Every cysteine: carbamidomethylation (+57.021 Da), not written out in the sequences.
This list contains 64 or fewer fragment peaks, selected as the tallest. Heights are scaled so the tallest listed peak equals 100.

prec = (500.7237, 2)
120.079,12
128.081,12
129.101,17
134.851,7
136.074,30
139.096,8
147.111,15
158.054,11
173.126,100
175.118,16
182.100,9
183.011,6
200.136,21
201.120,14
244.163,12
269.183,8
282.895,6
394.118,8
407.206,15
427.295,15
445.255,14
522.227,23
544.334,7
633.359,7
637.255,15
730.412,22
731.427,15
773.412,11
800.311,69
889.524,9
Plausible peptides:
1) SIYDDMTR	0.99
Modifications: none; Formula: C41H65N11O16S; Theoretical neutral mass: 999.4331 Da; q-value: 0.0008; Measured neutral mass: 999.433 Da
Interpreted peaks:
| m/z | ion |
|---|---|
| 136.074 | imm. Y |
| 173.126 | a2 |
| 175.118 | y1 |
| 201.120 | b2 |
| 394.118 | int YDD |
| 407.206 | y3 |
| 522.227 | y4 |
| 637.255 | y5 |
| 800.311 | y6 |

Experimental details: The sample: organism: Nicotiana benthamiana. Peptides were produced with trypsin as the protease. Fragmentation: HCD; instrument: Orbitrap Exploris 480.